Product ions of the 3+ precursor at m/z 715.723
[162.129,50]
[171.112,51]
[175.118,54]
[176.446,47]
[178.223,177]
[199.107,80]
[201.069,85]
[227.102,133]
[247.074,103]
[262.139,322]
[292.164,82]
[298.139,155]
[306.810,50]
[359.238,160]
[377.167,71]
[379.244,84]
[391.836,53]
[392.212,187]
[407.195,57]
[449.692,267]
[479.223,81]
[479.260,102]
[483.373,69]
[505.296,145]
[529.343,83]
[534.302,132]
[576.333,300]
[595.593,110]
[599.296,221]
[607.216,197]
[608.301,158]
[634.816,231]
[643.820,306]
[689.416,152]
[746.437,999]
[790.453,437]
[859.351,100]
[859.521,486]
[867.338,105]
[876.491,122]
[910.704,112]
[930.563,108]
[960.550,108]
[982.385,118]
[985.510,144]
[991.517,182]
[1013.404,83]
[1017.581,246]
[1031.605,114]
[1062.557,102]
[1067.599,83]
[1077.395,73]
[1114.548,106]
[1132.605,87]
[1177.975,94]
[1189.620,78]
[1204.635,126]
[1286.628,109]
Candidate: KHIYTN[+0.9840]GGIETALGLALSASK 90%
Modified residues: deamidation on N6
Molecular formula: C95H157N25O31
Share of listed intensity explained: 46%
Bonds covered: 10 of 20
Measured neutral mass: 2144.147 Da
Order not fixed by the main ion series: K1-I3, Y4-I9, S18-K21
Fragment ions:
392.212 y4
505.296 y5
576.333 y6
689.416 y7
746.437 y8
859.521 y9
930.563 y10
1031.605 y11
379.244 b3
985.510 b9
1114.548 b10
608.301 b11^2
1286.628 b12
643.820 b12^2
599.296 b11-18^2
634.816 b12-18^2
991.517 b20-17^2
171.112 int. GI

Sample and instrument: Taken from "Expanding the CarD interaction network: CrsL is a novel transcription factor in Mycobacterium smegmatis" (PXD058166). The origin of the sample is Mycolicibacterium smegmatis. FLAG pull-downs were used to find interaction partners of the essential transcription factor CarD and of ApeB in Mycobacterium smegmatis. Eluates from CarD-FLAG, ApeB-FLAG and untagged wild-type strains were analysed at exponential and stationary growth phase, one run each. The digesting enzyme was trypsin. Fragmentation was carried out by HCD, with Orbitrap Fusion Lumos as the instrument.